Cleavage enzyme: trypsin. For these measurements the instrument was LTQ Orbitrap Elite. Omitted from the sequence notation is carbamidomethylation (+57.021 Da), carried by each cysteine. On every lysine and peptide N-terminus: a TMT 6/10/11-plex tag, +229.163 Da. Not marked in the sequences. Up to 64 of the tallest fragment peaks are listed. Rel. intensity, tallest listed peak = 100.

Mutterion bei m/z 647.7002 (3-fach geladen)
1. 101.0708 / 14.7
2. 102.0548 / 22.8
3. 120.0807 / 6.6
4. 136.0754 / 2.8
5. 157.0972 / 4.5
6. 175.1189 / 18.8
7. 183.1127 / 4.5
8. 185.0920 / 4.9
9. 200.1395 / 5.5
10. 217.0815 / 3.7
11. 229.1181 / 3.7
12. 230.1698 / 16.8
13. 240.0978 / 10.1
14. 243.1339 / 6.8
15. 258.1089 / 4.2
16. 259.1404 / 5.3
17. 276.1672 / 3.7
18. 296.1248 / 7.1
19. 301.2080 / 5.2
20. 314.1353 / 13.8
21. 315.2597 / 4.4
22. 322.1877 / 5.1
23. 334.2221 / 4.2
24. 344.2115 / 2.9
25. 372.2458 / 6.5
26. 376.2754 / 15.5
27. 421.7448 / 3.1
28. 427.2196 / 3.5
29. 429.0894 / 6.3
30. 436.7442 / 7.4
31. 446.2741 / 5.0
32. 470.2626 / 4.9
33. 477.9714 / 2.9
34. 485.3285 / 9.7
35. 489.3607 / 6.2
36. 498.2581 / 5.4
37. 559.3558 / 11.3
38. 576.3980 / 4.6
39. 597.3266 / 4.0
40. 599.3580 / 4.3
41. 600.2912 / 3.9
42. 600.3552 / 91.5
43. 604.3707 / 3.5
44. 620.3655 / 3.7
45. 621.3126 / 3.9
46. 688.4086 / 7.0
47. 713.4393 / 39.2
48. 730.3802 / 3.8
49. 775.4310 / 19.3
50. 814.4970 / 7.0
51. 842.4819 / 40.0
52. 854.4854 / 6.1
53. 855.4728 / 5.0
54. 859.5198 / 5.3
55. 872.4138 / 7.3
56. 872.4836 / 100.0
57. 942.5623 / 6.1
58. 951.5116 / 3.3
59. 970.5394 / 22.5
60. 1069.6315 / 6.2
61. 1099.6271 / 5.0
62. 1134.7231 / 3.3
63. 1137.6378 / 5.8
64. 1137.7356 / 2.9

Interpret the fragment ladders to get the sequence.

The precursor has m/z 647.7002 and charge 3+, which gives a neutral mass of 1940.079 Da.

y series, C-terminal residue first, counted from water plus a proton (19.018):
y1 175.1189: +156.1011 = R
y2 276.1672: +101.0483 = T
y4 446.2741: +170.1069 = a mass that would fit A + V, or G + L/I
y5 559.3558: +113.0817 = L/I
y7 775.4310: +216.0752 = a mass that would fit D + T, or E + S
y8 872.4836: +97.0526 = P
Beyond the last y ion, up to the whole peptide (MH+): 1068.60 = an open gap

b ions read from the N-terminal end; the starting point is a proton (1.007):
b1 301.2080: +300.2007 = A with the terminal +229.16
b2 372.2458: +71.0378 = A
b3 485.3285: +113.0827 = L/I
b4 600.3552: +115.0267 = D
b5 713.4393: +113.0841 = L/I
b6 842.4819: +129.0426 = E
b7 970.5394: +128.0575 = Q

From b 970.5394, y 872.4836 and the neutral mass: 99.07 = V

Putting the steps together: AALDLEQVP(216.0752 Da)L(170.1069 Da)TR. This is not a full sequence. L stands for leucine or isoleucine, which have the same mass.

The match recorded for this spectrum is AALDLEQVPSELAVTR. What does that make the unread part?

- SE: calculated 216.075, observed 216.0752
- AV: calculated 170.106, observed 170.1069
The whole peptide comes to 1940.078 Da, against 1940.079 measured.

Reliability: 0.99
Peak annotations:
- 872.4836: y(8)
- 600.3552: b(4)
- 842.4819: b(6)
- 713.4393: b(5)
- 102.0548: immonium E
- 970.5394: b(7)
- 775.4310: y(7)
- 175.1189: y(1)
- 230.1698: cleaved tag
- 101.0708: immonium Q
- 314.1353: int. PSE
- 559.3558: y(5)
- 240.0978: int. EQ-H2O
- 485.3285: b(3)
- 436.7442: y(8)²⁺
- 296.1248: int. PSE-H2O
- 243.1339: int. LE
- 372.2458: b(2)
- 498.2581: int. PSELA
- 259.1404: y(2)-NH3
- 301.2080: b(1)
- 446.2741: y(4)
- 470.2626: int. LEQV
- 185.0920: int. PS
- 157.0972: int. PS-CO
- 258.1089: int. EQ
- 597.3266: int. PSELAV
- 276.1672: y(2)
- 217.0815: int. SE
- 229.1181: int. LD
- 427.2196: int. PSEL